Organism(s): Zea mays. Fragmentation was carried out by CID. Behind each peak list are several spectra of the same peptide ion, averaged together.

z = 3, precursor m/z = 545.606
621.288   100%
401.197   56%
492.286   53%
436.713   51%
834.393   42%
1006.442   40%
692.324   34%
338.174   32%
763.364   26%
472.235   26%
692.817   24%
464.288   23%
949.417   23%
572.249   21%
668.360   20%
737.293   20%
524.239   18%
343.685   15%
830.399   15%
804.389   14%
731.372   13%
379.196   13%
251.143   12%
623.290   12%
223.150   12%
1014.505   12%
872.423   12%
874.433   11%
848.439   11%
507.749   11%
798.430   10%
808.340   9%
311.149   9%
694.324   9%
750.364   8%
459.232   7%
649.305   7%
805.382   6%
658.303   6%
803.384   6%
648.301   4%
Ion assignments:
  621.288 y5
  401.197 b8^2
  492.286 b5
  436.713 b9^2
  834.393 y8
  1006.442 y10
  692.324 y6
  338.174 y2
  763.364 y7
  472.235 b10^2
  692.817 y14^2
  464.288 a5
  949.417 y9
  572.249 y11^2
  668.360 b7-H2O
  524.239 y4
  343.685 b7^2
  379.196 b4
  251.143 b2
  223.150 a2
  1014.505 b11
  872.423 b9
  507.749 b11^2
  311.149 y5^2
  649.305 b14^2
  648.301 y13-H2O^2
Ranked matches:
1. HLAGLHGDAAAPGEYR (prob. 99%)
Molecular formula: C71H107N23O22
Monoisotopic mass: 1633.7961 Da
Matched intensity: 81%
Backbone bonds with an ion: 11 of 15
Order not shown by the fragments: H1-L2, A3-G4, G13-E14, Y15-R16